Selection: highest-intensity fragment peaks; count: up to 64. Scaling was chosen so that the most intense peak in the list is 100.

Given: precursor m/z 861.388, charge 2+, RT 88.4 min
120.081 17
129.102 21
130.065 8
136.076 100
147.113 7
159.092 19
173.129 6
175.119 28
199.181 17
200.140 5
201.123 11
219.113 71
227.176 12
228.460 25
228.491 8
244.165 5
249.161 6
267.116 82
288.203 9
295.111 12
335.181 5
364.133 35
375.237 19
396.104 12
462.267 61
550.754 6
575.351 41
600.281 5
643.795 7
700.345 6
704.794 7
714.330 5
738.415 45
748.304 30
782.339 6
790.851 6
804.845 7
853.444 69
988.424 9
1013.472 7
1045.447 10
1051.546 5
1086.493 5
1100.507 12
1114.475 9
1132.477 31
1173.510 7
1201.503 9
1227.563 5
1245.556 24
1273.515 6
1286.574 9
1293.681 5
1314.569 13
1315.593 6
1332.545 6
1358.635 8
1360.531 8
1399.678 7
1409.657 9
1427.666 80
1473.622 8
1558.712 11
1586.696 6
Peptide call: no peptide assigned
Precursor neutral mass: 1720.761 Da

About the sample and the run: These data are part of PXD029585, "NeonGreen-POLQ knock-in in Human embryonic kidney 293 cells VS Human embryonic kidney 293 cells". Species: Homo sapiens. The sample: strain: HEK-293T; material: nuclear extract; extract: mNeonGreen-Trap immunoprecipitation. Digestion was done with trypsin. The measurements used Orbitrap Exploris 480 as the mass spectrometer and HCD for fragmentation.